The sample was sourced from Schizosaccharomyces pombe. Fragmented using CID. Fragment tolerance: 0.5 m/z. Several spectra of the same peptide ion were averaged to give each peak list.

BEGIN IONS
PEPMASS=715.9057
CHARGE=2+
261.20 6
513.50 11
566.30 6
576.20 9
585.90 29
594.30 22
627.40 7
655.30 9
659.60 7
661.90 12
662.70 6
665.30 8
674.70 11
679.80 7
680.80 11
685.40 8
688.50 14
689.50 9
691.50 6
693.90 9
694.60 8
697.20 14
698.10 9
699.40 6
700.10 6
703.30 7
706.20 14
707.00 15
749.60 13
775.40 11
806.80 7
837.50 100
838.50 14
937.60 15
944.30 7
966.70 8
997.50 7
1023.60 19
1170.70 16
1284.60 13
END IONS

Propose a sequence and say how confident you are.
LFFGEPLNPVAVK (99%)

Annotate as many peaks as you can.
837.50: y(8), 585.90: y(11)(2+), 594.30: b(5), 1023.60: y(10), 1170.70: y(11), 707.00: p-H2O(2+), 838.50: y(8) M+1, 1284.60: b(12), 513.50: y(5), 576.20: b(5)-H2O, 966.70: y(9), 659.60: y(12)(2+), 997.50: b(9)-H2O, 627.40: y(6), 691.50: b(6), 261.20: b(2), 566.30: a(5)

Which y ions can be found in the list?
y5, y6, y8, y9, y10, y11 and y12.

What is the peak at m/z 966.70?
It is y(9) at m/z 966.70: the last 9 residues (EPLNPVAVK), charge 1+.

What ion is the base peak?
The peak at m/z 837.50 is assigned to y(8), which represents the last 8 residues (PLNPVAVK), charge 1+.